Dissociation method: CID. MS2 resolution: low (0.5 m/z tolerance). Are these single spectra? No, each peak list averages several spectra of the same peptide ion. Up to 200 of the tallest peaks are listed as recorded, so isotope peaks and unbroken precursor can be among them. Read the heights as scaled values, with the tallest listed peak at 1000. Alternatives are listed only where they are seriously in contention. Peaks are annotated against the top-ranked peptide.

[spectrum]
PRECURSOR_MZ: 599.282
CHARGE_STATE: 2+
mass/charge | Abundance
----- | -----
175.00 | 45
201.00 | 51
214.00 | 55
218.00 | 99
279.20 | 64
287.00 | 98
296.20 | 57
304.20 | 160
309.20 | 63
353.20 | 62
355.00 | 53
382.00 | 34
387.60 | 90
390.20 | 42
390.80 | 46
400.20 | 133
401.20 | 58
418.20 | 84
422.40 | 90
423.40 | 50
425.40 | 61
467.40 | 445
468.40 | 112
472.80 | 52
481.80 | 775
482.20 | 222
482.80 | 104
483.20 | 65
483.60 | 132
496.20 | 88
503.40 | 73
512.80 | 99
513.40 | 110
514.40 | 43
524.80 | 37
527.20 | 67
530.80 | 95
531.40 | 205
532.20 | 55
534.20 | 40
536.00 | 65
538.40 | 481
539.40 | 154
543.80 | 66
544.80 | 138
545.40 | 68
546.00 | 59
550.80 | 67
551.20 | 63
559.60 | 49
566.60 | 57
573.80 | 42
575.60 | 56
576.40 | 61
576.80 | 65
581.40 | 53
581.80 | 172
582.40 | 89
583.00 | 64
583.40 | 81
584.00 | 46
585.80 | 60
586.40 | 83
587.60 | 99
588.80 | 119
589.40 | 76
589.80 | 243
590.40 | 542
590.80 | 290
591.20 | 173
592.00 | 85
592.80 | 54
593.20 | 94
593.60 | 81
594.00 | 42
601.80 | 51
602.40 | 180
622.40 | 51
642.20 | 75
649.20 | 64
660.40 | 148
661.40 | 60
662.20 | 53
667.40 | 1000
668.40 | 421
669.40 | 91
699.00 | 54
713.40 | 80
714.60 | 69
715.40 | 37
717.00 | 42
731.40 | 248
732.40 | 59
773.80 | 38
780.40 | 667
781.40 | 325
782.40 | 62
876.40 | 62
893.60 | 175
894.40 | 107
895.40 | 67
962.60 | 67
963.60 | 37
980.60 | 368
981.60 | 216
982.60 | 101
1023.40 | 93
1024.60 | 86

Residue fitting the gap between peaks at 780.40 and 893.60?
Difference 113.20, in line with leucine or isoleucine (L/I) (residue mass 113.08).

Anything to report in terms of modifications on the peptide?
Yes. To report: carbamidomethylation on C2.

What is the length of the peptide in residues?
Residues: 10.

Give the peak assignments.
304.20  y2
467.40  y3
538.40  y4
667.40  y5
780.40  y6
893.60  y7
980.60  y8
218.00  b2
418.20  b4
531.40  b5
660.40  b6
731.40  b7
1023.40  b9
962.60  y8-H2O
481.80  y8-H2O++
400.20  b4-H2O
513.40  b5-H2O
713.40  b7-H2O
390.20  a4
503.40  a5
590.40  prec-H2O++
468.40  y3 13C
514.40  b5-H2O 13C
539.40  y4 13C
661.40  b6 13C
668.40  y5 13C
732.40  b7 13C
781.40  y6 13C
981.60  y8 13C

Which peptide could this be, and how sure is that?
- GC[Carbamidomethyl]SLLEAYER, 99%